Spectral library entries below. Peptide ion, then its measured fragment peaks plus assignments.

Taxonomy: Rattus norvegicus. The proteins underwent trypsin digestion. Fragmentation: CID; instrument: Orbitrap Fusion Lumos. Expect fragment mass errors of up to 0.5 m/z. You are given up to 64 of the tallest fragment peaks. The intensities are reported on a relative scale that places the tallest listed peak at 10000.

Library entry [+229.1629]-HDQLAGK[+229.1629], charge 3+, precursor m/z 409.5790
mass=185.06, height=121;
mass=241.84, height=284;
mass=250.29, height=312;
mass=252.69, height=536 "y(3)++";
mass=291.79, height=691;
mass=305.06, height=160;
mass=305.77, height=6016 "b(3)++";
mass=309.28, height=420 "y(4)++";
mass=330.68, height=182;
mass=339.46, height=679;
mass=348.27, height=3066;
mass=353.47, height=724;
mass=354.35, height=119;
mass=362.16, height=10000 "b(4)++";
mass=362.77, height=1853;
mass=364.34, height=373;
mass=367.18, height=285 "b(1)";
mass=373.44, height=179;
mass=375.18, height=158;
mass=376.30, height=761 "y(1)";
mass=377.50, height=102;
mass=383.81, height=441;
mass=389.21, height=794;
mass=397.22, height=443;
mass=397.85, height=7305 "b(5)++";
mass=400.68, height=226;
mass=403.80, height=991 "precursor-H2O+++";
mass=426.29, height=435 "b(6)++";
mass=432.22, height=351;
mass=433.30, height=7480 "y(2)";
mass=434.31, height=873 "y(2) M+1";
mass=444.30, height=101;
mass=482.22, height=649 "b(2)";
mass=483.16, height=106 "b(2) M+1";
mass=503.32, height=313;
mass=504.33, height=6636 "y(3)";
mass=505.30, height=1038 "y(3) M+1";
mass=609.48, height=104;
mass=610.28, height=1719 "b(3)";
mass=611.25, height=336 "b(3) M+1";
mass=617.35, height=744 "y(4)";
mass=618.34, height=173 "y(4) M+1";
mass=723.33, height=343 "b(4)"
Reliability: confident

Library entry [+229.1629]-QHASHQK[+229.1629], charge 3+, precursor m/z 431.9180
mass=131.21, height=182;
mass=179.15, height=185;
mass=225.10, height=230;
mass=230.21, height=493;
mass=243.77, height=351;
mass=248.23, height=399;
mass=283.82, height=353;
mass=303.74, height=413;
mass=318.33, height=253;
mass=321.26, height=3088 "y(3)++";
mass=327.21, height=745 "b(4)++";
mass=338.13, height=242;
mass=341.95, height=337;
mass=342.99, height=1033;
mass=343.95, height=1741;
mass=347.05, height=218;
mass=355.91, height=655;
mass=358.13, height=305;
mass=363.89, height=265;
mass=364.75, height=1571 "y(4)++";
mass=372.82, height=1013;
mass=376.22, height=2377 "y(1)";
mass=377.31, height=235 "y(1) M+1";
mass=381.70, height=1234;
mass=382.49, height=240;
mass=386.75, height=1471 "b(5)-H2O++";
mass=391.32, height=461;
mass=395.80, height=1925 "b(5)++";
mass=396.99, height=227;
mass=400.30, height=1647 "y(5)++";
mass=404.29, height=652;
mass=405.02, height=262;
mass=410.72, height=10000;
mass=411.96, height=180;
mass=413.87, height=2786;
mass=414.90, height=359;
mass=415.97, height=730;
mass=416.89, height=219;
mass=420.08, height=1213;
mass=422.80, height=356;
mass=426.09, height=8936 "precursor-H2O+++";
mass=445.74, height=334;
mass=449.90, height=464;
mass=450.98, height=229;
mass=459.80, height=1632 "b(6)++ or y(6)-H2O++";
mass=468.62, height=590;
mass=486.23, height=231 "y(2)-H2O";
mass=487.22, height=699 "y(2)-NH3";
mass=495.24, height=1192 "b(2)";
mass=496.16, height=253 "b(2) M+1";
mass=503.39, height=248;
mass=504.27, height=3579 "y(2)";
mass=505.27, height=448 "y(2) M+1";
mass=559.61, height=252;
mass=566.25, height=1689 "b(3)";
mass=567.38, height=334 "b(3) M+1";
mass=568.42, height=1587;
mass=569.36, height=288;
mass=570.35, height=298;
mass=635.22, height=488;
mass=641.31, height=416 "y(3)";
mass=653.30, height=1548 "b(4)";
mass=654.25, height=268 "b(4) M+1";
mass=728.34, height=245 "y(4)"
Reliability: confident